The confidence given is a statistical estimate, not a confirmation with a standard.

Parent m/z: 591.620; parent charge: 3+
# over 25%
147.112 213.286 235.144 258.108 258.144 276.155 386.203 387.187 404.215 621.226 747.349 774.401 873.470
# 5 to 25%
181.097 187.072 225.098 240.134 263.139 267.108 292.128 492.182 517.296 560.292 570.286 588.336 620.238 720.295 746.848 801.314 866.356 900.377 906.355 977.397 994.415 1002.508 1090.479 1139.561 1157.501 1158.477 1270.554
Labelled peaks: 147.112 (y1); 276.155 (y2); 404.215 (y3); 517.296 (y4); 588.336 (y5); 774.401 (y7); 873.470 (y8); 1002.508 (y9); 1139.561 (y10); 570.286 (y10 2+); 263.139 (b2); 900.377 (b7); 258.144 (y2-H2O); 386.203 (y3-H2O); 387.187 (y3-NH3); 746.848 (y13-H2O 2+); 747.349 (y13-NH3 2+); 235.144 (a2); 187.072 (internal GE); 258.108 (internal QE); 267.108 (internal EH); 292.128 (internal YQ)
Shortlist:
1) VYQNEHEVGEAIQEK, 99%
PTMs: none
Formula: C76H117N21O28
Matched intensity: 67%
Bond coverage: 10 of 14
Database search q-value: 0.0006
Source protein: Aldo-keto reductase family 1 member B10 (AKR1B10, O60218)
Location: 48-62
Organism: Homo sapiens
Residues whose order the peaks leave open: V1-Y2, Q3-E5, G9-E10

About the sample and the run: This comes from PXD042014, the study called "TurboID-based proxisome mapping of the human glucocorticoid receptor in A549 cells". Taxon: Homo sapiens. Conditions of this sample: strain: A549; material: cells; extract: streptavidin pull-down of biotinylated proteins. Peptides were produced with trypsin as the protease. The fragmentation method was HCD, and the measurements were made on Q Exactive HF.